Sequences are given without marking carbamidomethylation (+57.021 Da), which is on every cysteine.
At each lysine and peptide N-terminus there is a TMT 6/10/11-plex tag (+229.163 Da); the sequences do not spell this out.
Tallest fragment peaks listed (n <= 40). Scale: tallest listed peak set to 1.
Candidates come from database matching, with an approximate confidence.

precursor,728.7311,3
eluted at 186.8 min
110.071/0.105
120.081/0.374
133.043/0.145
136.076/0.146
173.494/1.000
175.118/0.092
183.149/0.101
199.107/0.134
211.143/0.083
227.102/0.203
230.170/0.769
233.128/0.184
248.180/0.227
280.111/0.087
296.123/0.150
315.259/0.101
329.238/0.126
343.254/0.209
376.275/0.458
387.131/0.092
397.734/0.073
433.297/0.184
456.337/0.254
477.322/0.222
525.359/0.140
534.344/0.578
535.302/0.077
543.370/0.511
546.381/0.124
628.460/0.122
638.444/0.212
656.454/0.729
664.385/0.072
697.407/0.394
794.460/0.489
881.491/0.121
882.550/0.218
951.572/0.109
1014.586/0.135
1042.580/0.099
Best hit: IISLPECFNSPYGTK
Chance of being right: 99%
Formula: C94[13C]8H160N20[15N]2O28S | Precursor mass error: +0.6 ppm | Explained intensity: 74% | Cleavages seen: 12 of 14 | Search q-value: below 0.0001 | Neutral mass: 2183.171 Da | Order not fixed by the main ion series: P5-E6, F8-N9
Matched peaks:
- immonium F, 120.081
- immonium C(cam), 133.043
- immonium Y, 136.076
- int(LP-CO), 183.149
- int(PE-CO), 199.107
- int(LP), 211.143
- int(PE), 227.102
- intact tag, 230.170
- a1, 315.259
- b1, 343.254
- y1, 376.275
- int(PEC), 387.131
- y5^2, 397.734
- b2, 456.337
- y2, 477.322
- b3-H2O, 525.359
- y3, 534.344
- b3, 543.370
- a4, 628.460
- b4-H2O, 638.444
- b4, 656.454
- y4, 697.407
- y5, 794.460
- y6, 881.491
- b6, 882.550
- a7, 1014.586
- b7, 1042.580

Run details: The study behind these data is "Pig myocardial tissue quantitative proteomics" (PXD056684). In terms of species, the sample is from Sus scrofa domesticus. Digestion was done with trypsin. MS instrument: Orbitrap Fusion | fragmentation: HCD.